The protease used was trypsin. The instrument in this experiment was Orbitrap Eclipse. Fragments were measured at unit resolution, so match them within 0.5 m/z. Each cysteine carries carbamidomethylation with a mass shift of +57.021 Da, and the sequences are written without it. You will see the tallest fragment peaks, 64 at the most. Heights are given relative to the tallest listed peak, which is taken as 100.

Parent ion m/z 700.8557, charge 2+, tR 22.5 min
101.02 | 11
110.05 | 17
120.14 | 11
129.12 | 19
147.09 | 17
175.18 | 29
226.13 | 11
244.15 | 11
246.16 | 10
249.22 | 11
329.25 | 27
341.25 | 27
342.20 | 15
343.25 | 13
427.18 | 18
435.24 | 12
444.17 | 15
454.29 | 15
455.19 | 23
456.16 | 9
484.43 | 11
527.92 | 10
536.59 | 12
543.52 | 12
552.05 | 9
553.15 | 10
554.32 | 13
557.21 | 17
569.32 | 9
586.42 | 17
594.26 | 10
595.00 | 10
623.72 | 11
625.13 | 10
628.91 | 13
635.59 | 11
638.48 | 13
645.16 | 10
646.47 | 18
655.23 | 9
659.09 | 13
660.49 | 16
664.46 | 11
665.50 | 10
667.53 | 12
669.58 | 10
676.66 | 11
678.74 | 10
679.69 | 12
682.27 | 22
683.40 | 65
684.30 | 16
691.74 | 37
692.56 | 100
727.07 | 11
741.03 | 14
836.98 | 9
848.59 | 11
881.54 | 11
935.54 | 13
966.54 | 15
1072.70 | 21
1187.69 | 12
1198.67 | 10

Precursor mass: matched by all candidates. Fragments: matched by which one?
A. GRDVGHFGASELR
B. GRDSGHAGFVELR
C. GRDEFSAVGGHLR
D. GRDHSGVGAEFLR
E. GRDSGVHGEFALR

D fits best. Matched b and y ions by option: 7 for A, 8 for B, 9 for C, 15 for D and 9 for E.

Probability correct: 99%
Marked peaks:
  175.18 y1
  435.24 y3
  848.59 y8
  935.54 y9
  1072.70 y10
  1187.69 y11
  329.25 b3
  966.54 b10
  1198.67 a12
  691.74 p-H2O(2+)
  110.05 immonium H
  120.14 immonium F